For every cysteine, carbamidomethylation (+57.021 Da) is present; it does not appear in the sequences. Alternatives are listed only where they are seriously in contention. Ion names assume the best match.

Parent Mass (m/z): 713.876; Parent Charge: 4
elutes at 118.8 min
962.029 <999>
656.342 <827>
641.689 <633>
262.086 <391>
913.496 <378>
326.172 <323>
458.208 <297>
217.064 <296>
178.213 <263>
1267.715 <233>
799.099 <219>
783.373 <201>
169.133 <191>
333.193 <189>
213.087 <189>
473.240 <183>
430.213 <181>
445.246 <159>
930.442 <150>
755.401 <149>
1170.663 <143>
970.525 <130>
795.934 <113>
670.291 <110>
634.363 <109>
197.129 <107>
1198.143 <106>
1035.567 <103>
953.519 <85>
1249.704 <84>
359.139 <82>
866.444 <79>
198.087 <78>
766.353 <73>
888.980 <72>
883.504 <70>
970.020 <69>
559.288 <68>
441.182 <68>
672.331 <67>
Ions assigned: 962.029 y16(2+); 656.342 y5; 641.689 y16(3+); 262.086 b2; 913.496 y15(2+); 326.172 int(PDL); 458.208 b4; 799.099 y20(3+); 783.373 b7; 169.133 int(PV-CO); 333.193 y2; 213.087 int(PD); 473.240 int(PDLF); 430.213 a4; 930.442 b8; 670.291 b6; 197.129 int(PV); 1198.143 y20(2+); 1035.567 y17(2+); 953.519 y16-NH3(2+); 359.139 b3; 866.444 b8-CH4SO; 198.087 b2-CH4SO; 766.353 b7-NH3; 883.504 y7; 559.288 y4; 441.182 b4-NH3
ID: M(+15.99)NPVPDLFPPNFKSQLQKVPPEWK (99%)
Mods: oxidation on M1
Molecular formula: C134H202N32O35S
Calculated monoisotopic mass: 2851.4731 Da
Explained intensity: 77%
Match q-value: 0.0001
Precursor neutral mass: 2851.475 Da
Stretches of unproven order: M1-N2, P5-D6, P10-Q17, K18-V19, P21-E22, W23-K24

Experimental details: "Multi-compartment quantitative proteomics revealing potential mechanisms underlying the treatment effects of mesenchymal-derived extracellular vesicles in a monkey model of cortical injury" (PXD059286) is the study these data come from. Organism of origin: Macaca mulatta. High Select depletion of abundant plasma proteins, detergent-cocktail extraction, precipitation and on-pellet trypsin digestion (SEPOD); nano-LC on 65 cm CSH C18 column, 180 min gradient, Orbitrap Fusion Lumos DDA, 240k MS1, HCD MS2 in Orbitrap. The sample: material: depleted plasma; health: cortical injury of primary motor cortex; time: 14 days after injury (before second infusion). Proteolysis: trypsin. Fragmentation: HCD; instrument: Orbitrap Fusion Lumos.